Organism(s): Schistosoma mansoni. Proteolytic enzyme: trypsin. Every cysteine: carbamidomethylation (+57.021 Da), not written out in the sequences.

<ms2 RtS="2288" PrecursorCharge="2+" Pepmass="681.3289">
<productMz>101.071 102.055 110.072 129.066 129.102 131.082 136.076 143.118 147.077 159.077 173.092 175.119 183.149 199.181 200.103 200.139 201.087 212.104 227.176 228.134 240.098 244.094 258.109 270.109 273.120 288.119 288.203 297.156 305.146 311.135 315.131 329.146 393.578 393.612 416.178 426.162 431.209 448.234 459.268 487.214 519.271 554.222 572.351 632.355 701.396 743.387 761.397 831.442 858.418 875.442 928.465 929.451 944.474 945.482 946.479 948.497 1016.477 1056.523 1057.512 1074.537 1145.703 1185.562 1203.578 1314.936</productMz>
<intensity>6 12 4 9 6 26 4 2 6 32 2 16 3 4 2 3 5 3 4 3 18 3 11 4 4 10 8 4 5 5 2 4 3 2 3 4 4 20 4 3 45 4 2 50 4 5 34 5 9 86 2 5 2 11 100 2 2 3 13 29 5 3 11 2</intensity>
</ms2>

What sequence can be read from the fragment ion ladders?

The precursor m/z of 681.3289 at charge 2+ translates to a neutral mass of 1360.643 Da.

Series: y; read from: C-terminus; start: water plus a proton (19.018):
y1 175.119: +156.101 = R
y2 288.203: +113.084 = L/I
y3 448.234: +160.031 = C(+57.02)
y4 519.271: +71.037 = A
y5 632.355: +113.084 = L/I
y6 761.397: +129.042 = E
y7 875.442: +114.045 = N
y8 946.479: +71.037 = A
y9 1074.537: +128.058 = Q
y10 1203.578: +129.041 = E
From the last y ion to the intact peptide (MH+): 158.07 = perhaps A + S, or G + T (order unknown)

Stepping through the b ions from the N-terminus, beginning from a proton (1.007):
b2 159.077: +158.070 = perhaps A + S, or G + T (order unknown)
b3 288.119: +129.042 = E
b4 416.178: +128.059 = Q
b5 487.214: +71.036 = A

Result: [158.070 Da]EQANELACLR, incomplete where a mass is shown. L is written for L/I.

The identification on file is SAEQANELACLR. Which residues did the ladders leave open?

Gap 158.070 -> SA (158.069)
The whole peptide comes to 1360.641 Da, against 1360.643 measured.

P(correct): 99%
Assignments:
y1: 175.119
y2: 288.203
y3: 448.234
y4: 519.271
y5: 632.355
y6: 761.397
y7: 875.442
y8: 946.479
y9: 1074.537
y10: 1203.578
b2: 159.077
b3: 288.119
b4: 416.178
b5: 487.214
y3-NH3: 431.209
y6-H2O: 743.387
y7-NH3: 858.418
y8-H2O: 928.465
y8-NH3: 929.451
y9-H2O: 1056.523
y9-NH3: 1057.512
y10-H2O: 1185.562
b3-H2O: 270.109
a2: 131.082
int AE-CO: 173.092
int QA: 200.103
int AE: 201.087
int EQ-H2O: 240.098
int NE: 244.094
int EQ: 258.109
int AEQ-H2O: 311.135
int ANE: 315.131
int AEQ: 329.146
immonium Q: 101.071
immonium E: 102.055